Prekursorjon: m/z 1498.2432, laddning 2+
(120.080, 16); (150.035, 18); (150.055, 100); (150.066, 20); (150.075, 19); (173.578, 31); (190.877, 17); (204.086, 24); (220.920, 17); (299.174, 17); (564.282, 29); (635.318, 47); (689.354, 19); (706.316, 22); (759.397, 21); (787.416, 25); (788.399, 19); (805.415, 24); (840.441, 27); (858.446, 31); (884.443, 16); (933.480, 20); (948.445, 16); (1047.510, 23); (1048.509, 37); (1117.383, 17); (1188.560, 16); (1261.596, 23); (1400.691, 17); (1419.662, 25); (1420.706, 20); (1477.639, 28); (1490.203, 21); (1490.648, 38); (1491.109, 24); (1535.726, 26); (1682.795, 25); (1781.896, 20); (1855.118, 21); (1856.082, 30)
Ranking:
1. VSMELGGLAPFIVFDSANVDQAVAGAMASK (confidence 90%)
Modifications: none
Elemental formula: C132H211N33O42S2
Mass error: -3.7 ppm
Share of listed intensity explained: 34%
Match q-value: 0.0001
Protein match: Succinate-semialdehyde dehydrogenase, mitochondrial (Aldh5a1, Q8BWF0)
Taxon: Mus musculus
Residues whose order the peaks leave open: V1-L8, P10-D15, S16-A17, N18-V19, A22-V23, G25-K30
Explained peaks:
(120.080, 16) [F immonium]; (150.035, 18) [unknown]; (150.055, 100) [unknown]; (150.066, 20) [unknown]; (150.075, 19) [unknown]; (173.578, 31) [unknown]; (190.877, 17) [unknown]; (204.086, 24) [unknown]; (220.920, 17) [unknown]; (299.174, 17) [internal QAV]; (564.282, 29) [y6+]; (635.318, 47) [y7+]; (689.354, 19) [unknown]; (706.316, 22) [unknown]; (759.397, 21) [unknown]; (787.416, 25) [b8+]; (788.399, 19) [y9-NH3+]; (805.415, 24) [y9+]; (840.441, 27) [b9-H2O+]; (858.446, 31) [b9+]; (884.443, 16) [unknown]; (933.480, 20) [y10+]; (948.445, 16) [unknown]; (1047.510, 23) [unknown]; (1048.509, 37) [y11+]; (1117.383, 17) [unknown]; (1188.560, 16) [unknown]; (1261.596, 23) [y13+]; (1400.691, 17) [unknown]; (1419.662, 25) [y15+]; (1420.706, 20) [unknown]; (1477.639, 28) [unknown]; (1490.203, 21) [unknown]; (1490.648, 38) [unknown]; (1491.109, 24) [unknown]; (1535.726, 26) [unknown]; (1682.795, 25) [unknown]; (1781.896, 20) [unknown]; (1855.118, 21) [unknown]; (1856.082, 30) [unknown]

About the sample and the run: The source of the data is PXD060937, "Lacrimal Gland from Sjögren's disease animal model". Organism(s): Mus musculus. Lacrimal glands lysed in 8 M urea buffer, sonicated; 200 µg protein digested with trypsin/Lys-C on S-Trap; nanoLC (C18, 120 min gradient) on Orbitrap Fusion, DDA top-20 HCD, label-free quantitation. Sample details: material: lacrimal gland; strain: BALB/c; health: healthy control; time: 38 weeks of age; extract: urea lysate, S-Trap tryptic digest. The proteins were cleaved with trypsin. Spectra were acquired by HCD fragmentation; the instrument was Orbitrap Fusion ETD.